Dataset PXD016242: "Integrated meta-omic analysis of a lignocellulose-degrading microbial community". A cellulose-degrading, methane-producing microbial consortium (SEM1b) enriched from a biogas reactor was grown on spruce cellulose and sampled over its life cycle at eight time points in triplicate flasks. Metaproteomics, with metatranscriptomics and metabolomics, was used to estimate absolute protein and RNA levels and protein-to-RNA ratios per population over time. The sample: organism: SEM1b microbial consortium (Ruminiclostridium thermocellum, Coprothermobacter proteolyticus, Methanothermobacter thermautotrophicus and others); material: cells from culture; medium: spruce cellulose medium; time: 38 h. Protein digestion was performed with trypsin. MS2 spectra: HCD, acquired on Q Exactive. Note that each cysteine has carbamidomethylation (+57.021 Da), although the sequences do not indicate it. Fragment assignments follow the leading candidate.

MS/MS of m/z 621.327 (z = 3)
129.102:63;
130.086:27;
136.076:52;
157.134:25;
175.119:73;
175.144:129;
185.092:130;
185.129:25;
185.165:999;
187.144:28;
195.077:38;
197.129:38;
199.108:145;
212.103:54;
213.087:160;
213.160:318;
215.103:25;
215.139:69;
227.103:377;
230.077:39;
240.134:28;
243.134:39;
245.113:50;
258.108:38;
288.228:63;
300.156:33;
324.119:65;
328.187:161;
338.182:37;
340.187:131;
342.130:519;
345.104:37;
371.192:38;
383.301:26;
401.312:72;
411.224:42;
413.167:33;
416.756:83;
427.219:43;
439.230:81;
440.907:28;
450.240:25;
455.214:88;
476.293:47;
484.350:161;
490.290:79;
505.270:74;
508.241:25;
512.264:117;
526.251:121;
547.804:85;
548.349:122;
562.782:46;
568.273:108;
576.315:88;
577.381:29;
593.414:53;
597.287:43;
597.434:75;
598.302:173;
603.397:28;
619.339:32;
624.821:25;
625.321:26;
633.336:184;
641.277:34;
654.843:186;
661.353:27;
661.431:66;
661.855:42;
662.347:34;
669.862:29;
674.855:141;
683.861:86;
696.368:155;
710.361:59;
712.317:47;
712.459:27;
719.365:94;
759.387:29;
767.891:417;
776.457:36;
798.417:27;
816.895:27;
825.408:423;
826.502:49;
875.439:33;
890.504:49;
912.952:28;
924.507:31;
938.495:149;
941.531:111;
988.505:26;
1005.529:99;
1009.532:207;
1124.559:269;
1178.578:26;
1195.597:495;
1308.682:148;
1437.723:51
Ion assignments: {"185.165": "a2", "342.130": "int(DPE)", "1195.597": "y10", "825.408": "y6", "767.891": "y13^2+", "227.103": "int(PE)", "213.160": "b2", "1124.559": "y9", "1009.532": "y8", "654.843": "y11^2+", "598.302": "y10^2+", "328.187": "b3", "213.087": "int(DP)", "696.368": "y5", "938.495": "y7", "1308.682": "y11", "199.108": "int(PE-28)", "340.187": "int(PEI)", "185.092": "int(DP-28)", "526.251": "int(PEIAD)", "512.264": "y13^3+", "568.273": "y4", "719.365": "y12^2+", "455.214": "int(DPEI)", "439.230": "y3", "505.270": "y8^2+", "175.119": "y1", "215.139": "int(EI-28)", "324.119": "int(DPE-18)", "710.361": "y12-18^2+", "136.076": "Imm-Y", "1437.723": "y12", "562.782": "y9^2+", "597.287": "int(PEIADA)", "411.224": "int(PEIA)", "243.134": "int(EI)", "371.192": "int(IADA)", "258.108": "int(ADA)", "338.182": "y2", "300.156": "int(IAD)", "816.895": "y14-17^2+", "1178.578": "y10-17", "185.129": "int(IA)", "157.134": "int(IA-28)", "215.103": "int(VD)"}
Interpretation: LVDPEIADAIEKETYR
Confidence: 99%
Modified residues: none | Molecular formula: C82H132N20O29 | Share of listed intensity explained: 70% | Bonds covered: 14 of 15 | Protein match: Serine hydroxymethyltransferase (glyA, F4LR98) | Measured neutral mass: 1860.959 Da